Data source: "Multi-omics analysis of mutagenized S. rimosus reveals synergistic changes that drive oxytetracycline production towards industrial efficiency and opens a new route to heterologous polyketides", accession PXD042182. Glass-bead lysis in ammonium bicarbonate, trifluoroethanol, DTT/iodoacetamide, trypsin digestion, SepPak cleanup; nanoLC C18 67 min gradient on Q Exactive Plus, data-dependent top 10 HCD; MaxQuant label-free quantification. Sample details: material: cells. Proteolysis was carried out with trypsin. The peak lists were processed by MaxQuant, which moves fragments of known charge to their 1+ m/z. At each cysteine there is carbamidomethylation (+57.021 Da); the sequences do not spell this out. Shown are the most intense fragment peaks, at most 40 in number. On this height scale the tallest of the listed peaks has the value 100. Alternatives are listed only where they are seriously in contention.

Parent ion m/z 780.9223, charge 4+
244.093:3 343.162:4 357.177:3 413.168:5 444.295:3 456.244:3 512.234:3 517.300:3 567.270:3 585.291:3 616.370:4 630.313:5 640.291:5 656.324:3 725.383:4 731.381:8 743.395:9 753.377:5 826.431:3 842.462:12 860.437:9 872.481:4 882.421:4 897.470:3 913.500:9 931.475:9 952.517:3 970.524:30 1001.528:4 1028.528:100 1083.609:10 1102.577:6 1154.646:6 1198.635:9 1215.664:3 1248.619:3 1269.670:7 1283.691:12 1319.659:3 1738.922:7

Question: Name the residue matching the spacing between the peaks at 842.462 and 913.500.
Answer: The residue matching the gap of 71.038 is alanine (A), residue mass 71.037.

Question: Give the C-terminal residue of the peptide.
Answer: K, lysine.

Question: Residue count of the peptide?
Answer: It has 30 residues.

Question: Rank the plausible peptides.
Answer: AATKEEIVAGLAEIVNEIAGIPAEDVQLEK (very strong)

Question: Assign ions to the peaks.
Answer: {"1028.53": "y(9)", "970.52": "b(10)", "842.46": "b(8)", "1283.69": "b(13)", "1083.61": "b(11)", "860.44": "y(7)", "743.40": "b(7)", "931.48": "y(8)", "1198.64": "y(11)", "913.50": "b(9)", "1269.67": "y(12)", "1738.92": "b(17)", "1154.65": "b(12)", "640.29": "internal-PAEDVQ", "413.17": "internal-PAED", "630.31": "b(6)", "343.16": "internal-VNE", "616.37": "y(5)", "725.38": "b(7)-H2O", "952.52": "b(10)-H2O", "244.09": "internal-NE", "517.30": "y(4)", "357.18": "internal-NEI", "456.24": "internal-EIVN", "512.23": "internal-PAEDV"}

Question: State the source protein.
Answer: Acyl carrier protein (acpP2, A0ABY3Z7A5), residues 2 to 31.

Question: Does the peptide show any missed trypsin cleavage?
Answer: Cleavage did not occur after K4; the total is 1.

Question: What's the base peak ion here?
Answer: The peak at m/z 1028.528 comes from y(9), that is, the last 9 residues (PAEDVQLEK), charge 1+.

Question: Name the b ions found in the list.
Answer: b6, b7, b8, b9, b10, b11, b12, b13 and b17.